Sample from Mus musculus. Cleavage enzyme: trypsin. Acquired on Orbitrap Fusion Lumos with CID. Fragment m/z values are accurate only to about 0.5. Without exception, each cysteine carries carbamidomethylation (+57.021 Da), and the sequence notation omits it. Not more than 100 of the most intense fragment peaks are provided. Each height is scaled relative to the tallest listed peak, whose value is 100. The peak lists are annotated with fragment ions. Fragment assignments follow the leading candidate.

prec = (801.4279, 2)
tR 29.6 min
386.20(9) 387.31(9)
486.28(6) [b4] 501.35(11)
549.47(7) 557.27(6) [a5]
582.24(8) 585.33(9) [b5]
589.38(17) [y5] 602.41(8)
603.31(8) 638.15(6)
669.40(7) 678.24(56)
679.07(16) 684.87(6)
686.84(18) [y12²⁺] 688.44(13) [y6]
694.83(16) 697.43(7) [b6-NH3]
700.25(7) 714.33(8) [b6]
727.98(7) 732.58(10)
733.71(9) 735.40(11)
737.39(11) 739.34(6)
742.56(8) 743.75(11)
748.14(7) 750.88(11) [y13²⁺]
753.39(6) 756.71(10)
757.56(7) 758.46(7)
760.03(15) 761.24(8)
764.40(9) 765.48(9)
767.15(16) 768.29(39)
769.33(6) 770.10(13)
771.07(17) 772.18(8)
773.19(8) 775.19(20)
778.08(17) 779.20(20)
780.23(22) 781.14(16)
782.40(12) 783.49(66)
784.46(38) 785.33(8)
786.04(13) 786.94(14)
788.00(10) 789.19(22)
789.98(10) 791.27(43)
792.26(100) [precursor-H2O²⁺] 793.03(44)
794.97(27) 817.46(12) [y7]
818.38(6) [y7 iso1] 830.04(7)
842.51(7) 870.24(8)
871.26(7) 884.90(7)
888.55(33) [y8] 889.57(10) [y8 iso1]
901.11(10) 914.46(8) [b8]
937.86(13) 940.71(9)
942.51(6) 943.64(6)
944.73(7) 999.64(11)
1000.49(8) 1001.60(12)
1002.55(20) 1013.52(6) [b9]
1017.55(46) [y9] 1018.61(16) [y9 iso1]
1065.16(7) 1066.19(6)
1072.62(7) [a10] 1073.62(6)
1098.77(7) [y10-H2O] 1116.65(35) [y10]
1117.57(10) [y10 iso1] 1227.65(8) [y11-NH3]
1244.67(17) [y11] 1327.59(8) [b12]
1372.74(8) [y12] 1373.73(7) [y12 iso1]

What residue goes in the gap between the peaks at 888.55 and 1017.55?
Gap of 129.00 observed, consistent with residue mass 129.04 for glutamate (E).

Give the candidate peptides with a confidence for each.
TQQQVEAEVSNIKK, probability 0.99

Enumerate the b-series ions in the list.
b4, b5, b6, b8, b9 and b12.

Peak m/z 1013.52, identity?
The peak at m/z 1013.52 comes from b9, that is, the first 9 residues (TQQQVEAEV), charge 1+.

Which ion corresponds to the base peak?
The ion precursor-H2O²⁺ accounts for m/z 792.26: the whole peptide after loss of water.